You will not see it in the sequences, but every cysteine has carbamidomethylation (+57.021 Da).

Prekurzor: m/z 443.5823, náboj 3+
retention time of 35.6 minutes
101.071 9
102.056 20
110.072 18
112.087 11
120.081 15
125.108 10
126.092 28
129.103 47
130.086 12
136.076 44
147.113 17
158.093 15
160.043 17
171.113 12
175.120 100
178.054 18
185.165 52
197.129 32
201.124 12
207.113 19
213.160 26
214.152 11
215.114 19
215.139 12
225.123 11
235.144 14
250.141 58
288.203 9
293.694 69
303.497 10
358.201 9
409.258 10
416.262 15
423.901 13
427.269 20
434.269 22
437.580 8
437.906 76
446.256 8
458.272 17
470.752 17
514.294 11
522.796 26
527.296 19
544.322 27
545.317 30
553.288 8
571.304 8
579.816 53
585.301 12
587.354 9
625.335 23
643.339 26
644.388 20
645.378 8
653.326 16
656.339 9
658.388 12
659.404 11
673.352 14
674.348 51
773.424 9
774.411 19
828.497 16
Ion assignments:
mz,ion
175.12,y1
293.69,y5^2
458.27,y8^2
522.80,y9^2
579.82,y10^2
171.11,b1
158.09,y1-17
571.30,y10-17^2
437.58,parent-18^3
437.91,parent-17^3
102.06,immonium E
112.09,immonium R-17
Best hit: (ac)-KNETLDAALRR
Certainty: 70%
Alternatives: none of these (30%)
Neutral mass: 1327.725 Da

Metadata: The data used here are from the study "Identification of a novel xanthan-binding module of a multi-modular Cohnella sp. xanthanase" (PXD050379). The biological material was derived from Cohnella sp. Conditions of this sample: strain: 56 VKM B-36720; genome: JAZDQE000000000; material: culture supernatant (secretome); extract: in-gel tryptic digest. Enzyme used for proteolysis: trypsin. Fragmentation by HCD; spectra measured on Q Exactive HF.